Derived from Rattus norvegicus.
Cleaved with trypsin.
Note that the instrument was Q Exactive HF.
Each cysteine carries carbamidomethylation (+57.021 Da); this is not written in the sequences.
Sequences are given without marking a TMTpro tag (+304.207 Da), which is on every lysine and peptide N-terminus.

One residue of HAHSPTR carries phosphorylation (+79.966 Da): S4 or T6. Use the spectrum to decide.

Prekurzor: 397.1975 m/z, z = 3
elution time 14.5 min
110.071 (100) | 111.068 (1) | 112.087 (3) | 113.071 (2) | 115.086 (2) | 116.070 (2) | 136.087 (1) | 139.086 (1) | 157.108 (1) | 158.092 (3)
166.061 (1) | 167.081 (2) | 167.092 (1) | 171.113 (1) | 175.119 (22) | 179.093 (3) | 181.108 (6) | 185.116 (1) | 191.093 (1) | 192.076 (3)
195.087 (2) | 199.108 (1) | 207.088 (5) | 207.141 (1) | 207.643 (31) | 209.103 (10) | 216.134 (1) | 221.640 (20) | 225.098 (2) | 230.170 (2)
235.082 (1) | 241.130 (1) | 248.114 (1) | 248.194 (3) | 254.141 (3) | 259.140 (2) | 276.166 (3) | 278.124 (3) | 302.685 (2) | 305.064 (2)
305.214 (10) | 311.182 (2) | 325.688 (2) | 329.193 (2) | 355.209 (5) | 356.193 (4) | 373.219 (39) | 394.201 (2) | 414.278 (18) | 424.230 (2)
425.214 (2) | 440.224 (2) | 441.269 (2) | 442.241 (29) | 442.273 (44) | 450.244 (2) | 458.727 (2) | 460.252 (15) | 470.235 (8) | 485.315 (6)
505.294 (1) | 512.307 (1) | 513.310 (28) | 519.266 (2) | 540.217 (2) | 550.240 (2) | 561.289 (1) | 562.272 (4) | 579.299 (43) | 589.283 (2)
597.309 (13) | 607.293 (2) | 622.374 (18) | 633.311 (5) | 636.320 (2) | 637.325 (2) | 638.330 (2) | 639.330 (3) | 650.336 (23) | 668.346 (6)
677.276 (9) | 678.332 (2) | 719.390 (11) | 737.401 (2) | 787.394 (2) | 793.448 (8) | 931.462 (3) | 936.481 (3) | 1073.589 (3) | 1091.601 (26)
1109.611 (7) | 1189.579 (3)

The modification is on S4: HAHS(ph)PTR. The site that agrees with y2 at 276.166 and y3 at 373.219 is S4 and not T6.

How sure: 0.99
Marked peaks: {"imm H": 110.071, "b1": 442.273, "y5-H3PO4": 579.299, "y3": 373.219, "y4-H3PO4": 442.241, "b2": 513.310, "y6-H3PO4": 650.336, "y1": 175.119, "b1²⁺": 221.640, "a1": 414.278, "a3": 622.374, "b4-H3PO4": 719.390, "int(AH)": 209.103, "intact tag": 305.214, "y5": 677.276, "int(AH-CO)": 181.108, "a2": 485.315, "y3-H2O": 355.209, "y3-NH3": 356.193, "imm R-NH3": 112.087, "y1-NH3": 158.092, "p": 1189.579, "y2": 276.166, "y2-NH3": 259.140, "b3²⁺": 325.688, "int(HS(ph))": 305.064, "y4": 540.217, "y1-H2O": 157.108, "int(PT)": 199.108, "int(PT-CO)": 171.113}